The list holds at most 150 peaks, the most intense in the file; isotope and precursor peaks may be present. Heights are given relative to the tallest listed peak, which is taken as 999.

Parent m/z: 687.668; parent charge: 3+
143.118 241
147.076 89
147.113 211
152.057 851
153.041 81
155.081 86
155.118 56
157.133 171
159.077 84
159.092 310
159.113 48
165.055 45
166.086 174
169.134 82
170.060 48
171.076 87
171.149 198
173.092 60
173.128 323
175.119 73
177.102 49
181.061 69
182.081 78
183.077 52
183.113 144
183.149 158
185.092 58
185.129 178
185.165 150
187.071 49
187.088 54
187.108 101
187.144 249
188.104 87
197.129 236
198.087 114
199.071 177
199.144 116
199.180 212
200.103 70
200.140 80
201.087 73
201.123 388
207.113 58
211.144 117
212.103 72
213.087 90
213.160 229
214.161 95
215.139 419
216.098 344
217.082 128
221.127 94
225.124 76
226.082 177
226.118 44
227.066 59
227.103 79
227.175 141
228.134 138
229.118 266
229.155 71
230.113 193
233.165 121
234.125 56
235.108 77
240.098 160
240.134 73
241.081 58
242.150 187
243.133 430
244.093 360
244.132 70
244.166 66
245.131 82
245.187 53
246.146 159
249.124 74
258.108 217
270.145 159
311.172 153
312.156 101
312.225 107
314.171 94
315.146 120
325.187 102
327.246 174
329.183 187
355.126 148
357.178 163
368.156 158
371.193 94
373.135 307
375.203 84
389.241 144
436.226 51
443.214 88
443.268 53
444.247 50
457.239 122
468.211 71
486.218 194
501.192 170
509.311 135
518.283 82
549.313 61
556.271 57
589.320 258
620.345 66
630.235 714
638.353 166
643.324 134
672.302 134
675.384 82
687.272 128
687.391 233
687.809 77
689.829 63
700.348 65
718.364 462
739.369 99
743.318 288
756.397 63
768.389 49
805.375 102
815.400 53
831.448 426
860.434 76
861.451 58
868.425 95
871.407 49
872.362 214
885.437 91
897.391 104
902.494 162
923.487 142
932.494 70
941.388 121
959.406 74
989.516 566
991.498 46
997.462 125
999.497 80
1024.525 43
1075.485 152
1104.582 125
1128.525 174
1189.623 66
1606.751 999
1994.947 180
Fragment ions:
mz,ion
147.113,y1 +K
389.241,y3 +LE
518.283,y4 +E
589.320,y5 +A
718.364,y6 +E
831.448,y7 +I
902.494,y8 +A
989.516,y9 +S
1189.623,y11 +SL
258.108,b2 +[Carbamidomethyl]-AE
373.135,b3 +D
501.192,b4 +Q
630.235,b5 +E
743.318,b6 +L
872.362,b7 +E
959.406,b8 +S
700.348,y6-18
240.098,b2-18
355.126,b3-18
941.388,b8-18
230.113,a2
314.171,int AIE
371.193,int QEL
443.214,int IEAE
486.218,int DQEL
Suggested sequence: [Carbamidomethyl]-AEDQELESLSAIEAELEK - 0.65 or AE[Carbamidomethyl]DQELESLSAIEAELEK - 0.10
Observed mass: 2059.982 Da

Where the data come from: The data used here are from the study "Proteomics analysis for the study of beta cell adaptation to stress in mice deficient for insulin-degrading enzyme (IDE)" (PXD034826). The biological source of the sample is Mus musculus. Recorded for this sample: strain: NOD; material: pancreatic islets. The proteins underwent trypsin digestion. MS instrument: timsTOF. The software merged each recognised isotope cluster into one peak at charge 1.